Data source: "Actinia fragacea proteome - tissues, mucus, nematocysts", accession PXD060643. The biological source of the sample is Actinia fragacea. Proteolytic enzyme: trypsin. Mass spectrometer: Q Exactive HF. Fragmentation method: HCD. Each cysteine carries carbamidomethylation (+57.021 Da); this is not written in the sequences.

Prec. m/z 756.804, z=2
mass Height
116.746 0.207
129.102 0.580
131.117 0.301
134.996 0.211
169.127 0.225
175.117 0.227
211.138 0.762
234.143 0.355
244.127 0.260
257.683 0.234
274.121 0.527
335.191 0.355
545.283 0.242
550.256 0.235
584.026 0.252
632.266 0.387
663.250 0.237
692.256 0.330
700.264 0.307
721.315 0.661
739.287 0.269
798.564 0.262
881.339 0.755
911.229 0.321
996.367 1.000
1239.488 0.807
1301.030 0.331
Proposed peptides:
* LCDKDCPCETSK (fairly confident, 90%)
Mods: only the fixed ones
Formula: C58H97N17O24S3
Calculated mass: 1511.6055 Da
Share of listed intensity explained: 56%
Protein: Sarcoplasmic reticulum histidine-rich calcium-binding protein-like (LOC116286863, A0A6P8H0V3)
Position in protein: 85-96
Order not shown by the fragments: D3-K4, P7-E9, S11-K12
Peaks accounted for: 129.102 y1-H2O, 234.143 y2, 244.127 internal-DK, 274.121 b2, 335.191 y3, 632.266 b5, 700.264 y11^2, 721.315 y6, 881.339 y7, 996.367 y8, 1239.488 y10